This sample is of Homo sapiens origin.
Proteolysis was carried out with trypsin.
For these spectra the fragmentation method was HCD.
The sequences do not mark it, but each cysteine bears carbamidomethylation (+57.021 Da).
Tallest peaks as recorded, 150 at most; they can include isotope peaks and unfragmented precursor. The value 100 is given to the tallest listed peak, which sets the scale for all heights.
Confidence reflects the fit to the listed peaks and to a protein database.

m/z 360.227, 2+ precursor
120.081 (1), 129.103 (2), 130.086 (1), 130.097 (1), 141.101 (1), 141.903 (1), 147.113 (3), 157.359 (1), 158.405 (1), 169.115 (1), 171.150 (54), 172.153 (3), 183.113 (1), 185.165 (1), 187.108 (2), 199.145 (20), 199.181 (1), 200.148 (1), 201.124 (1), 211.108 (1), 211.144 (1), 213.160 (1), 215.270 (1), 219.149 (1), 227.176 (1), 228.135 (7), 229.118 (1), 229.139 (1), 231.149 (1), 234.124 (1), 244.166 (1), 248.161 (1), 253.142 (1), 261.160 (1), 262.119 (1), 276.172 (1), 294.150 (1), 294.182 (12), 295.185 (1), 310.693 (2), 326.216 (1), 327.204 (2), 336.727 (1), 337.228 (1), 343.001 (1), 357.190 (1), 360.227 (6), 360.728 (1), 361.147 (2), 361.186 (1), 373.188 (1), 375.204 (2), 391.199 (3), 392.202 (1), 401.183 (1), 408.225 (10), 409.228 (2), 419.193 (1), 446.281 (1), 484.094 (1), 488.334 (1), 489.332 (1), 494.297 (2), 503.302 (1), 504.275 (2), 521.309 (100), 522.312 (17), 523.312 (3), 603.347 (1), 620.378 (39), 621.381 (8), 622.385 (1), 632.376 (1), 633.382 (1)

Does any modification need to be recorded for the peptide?
None to report.

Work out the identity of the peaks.
521.309 = y4 | 171.150 = a2 | 620.378 = y5 | 199.145 = b2 | 522.312 = y4 isotope | 294.182 = y2 | 408.225 = y3 | 621.381 = y5 isotope | 228.135 = IN internal | 360.227 = precursor++ | 172.153 = a2 isotope | 147.113 = y1 | 391.199 = y3-NH3 | 523.312 = y4 2nd isotope | 375.204 = INF internal | 129.103 = y1-H2O | 327.204 = VIN internal | 310.693 = y5++ | 409.228 = y3 isotope | 622.385 = y5 2nd isotope | 276.172 = y2-H2O | 200.148 = b2 isotope | 130.086 = y1-NH3 | 120.081 = immonium F | 234.124 = NF-CO internal | 295.185 = y2 isotope | 185.165 = VI-CO internal | 603.347 = y5-NH3 | 503.302 = y4-H2O | 262.119 = NF internal | 213.160 = VI internal | 392.202 = y3-NH3 isotope | 229.139 = IN internal isotope | 261.160 = y4++ | 360.728 = precursor++ isotope

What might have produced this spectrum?
VVINFK - 0.99

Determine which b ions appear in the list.
b2.

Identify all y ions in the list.
y1, y2, y3, y4 and y5.

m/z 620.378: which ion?
You are looking at y5 at m/z 620.378, which corresponds to the last 5 residues (VINFK), charge 1+.

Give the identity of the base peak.
m/z 521.309 is identified as y4, representing the last 4 residues (INFK), charge 1+.